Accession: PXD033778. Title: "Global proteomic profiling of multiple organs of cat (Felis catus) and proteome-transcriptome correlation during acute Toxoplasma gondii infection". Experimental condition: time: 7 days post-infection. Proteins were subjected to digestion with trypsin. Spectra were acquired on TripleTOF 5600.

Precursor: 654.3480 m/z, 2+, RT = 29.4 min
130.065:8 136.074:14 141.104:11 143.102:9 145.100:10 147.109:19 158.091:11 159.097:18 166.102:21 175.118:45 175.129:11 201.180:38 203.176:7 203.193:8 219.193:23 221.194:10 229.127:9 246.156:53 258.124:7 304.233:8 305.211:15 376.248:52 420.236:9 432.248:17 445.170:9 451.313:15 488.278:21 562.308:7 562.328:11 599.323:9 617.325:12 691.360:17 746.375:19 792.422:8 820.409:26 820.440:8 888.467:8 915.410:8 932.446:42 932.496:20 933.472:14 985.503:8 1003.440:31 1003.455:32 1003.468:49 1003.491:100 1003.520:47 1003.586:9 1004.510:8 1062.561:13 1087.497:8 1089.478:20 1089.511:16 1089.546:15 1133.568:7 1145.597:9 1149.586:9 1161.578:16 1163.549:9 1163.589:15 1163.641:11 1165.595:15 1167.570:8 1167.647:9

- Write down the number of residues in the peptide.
  Residue count: 8.

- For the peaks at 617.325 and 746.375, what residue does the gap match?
  Taking the difference yields 129.050, in agreement with glutamate (E), residue mass 129.043.

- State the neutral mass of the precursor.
  M = (m/z − 1.00728) × 2 = 1306.681 Da.

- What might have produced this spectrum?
  (+304.21)-AWEELEAR
How sure: 0.99

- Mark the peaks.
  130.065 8 ?
136.074 14 ?
141.104 11 ?
143.102 9 ?
145.100 10 ?
147.109 19 ?
158.091 11 y1-NH3
159.097 18 ?
166.102 21 ?
175.118 45 y1
175.129 11 ?
201.180 38 ?
203.176 7 ?
203.193 8 ?
219.193 23 ?
221.194 10 ?
229.127 9 y2-NH3
246.156 53 y2
258.124 7 ?
304.233 8 ?
305.211 15 tag ion
376.248 52 b1
420.236 9 ?
432.248 17 ?
445.170 9 internal-WEE
451.313 15 ?
488.278 21 y4
562.308 7 ?
562.328 11 b2
599.323 9 y5-H2O
617.325 12 y5
691.360 17 b3
746.375 19 y6
792.422 8 a4
820.409 26 b4
820.440 8 ?
888.467 8 ?
915.410 8 y7-NH3
932.446 42 y7
932.496 20 ?
933.472 14 ?
985.503 8 ?
1003.440 31 ?
1003.455 32 ?
1003.468 49 ?
1003.491 100 ?
1003.520 47 ?
1003.586 9 ?
1004.510 8 ?
1062.561 13 ?
1087.497 8 ?
1089.478 20 ?
1089.511 16 ?
1089.546 15 ?
1133.568 7 b7
1145.597 9 ?
1149.586 9 ?
1161.578 16 ?
1163.549 9 ?
1163.589 15 ?
1163.641 11 ?
1165.595 15 ?
1167.570 8 ?
1167.647 9 ?

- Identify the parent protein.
  FHA domain-containing protein (CEP170B, A0ABI7XLB6), residues 1633 to 1640.

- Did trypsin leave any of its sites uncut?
  No, none.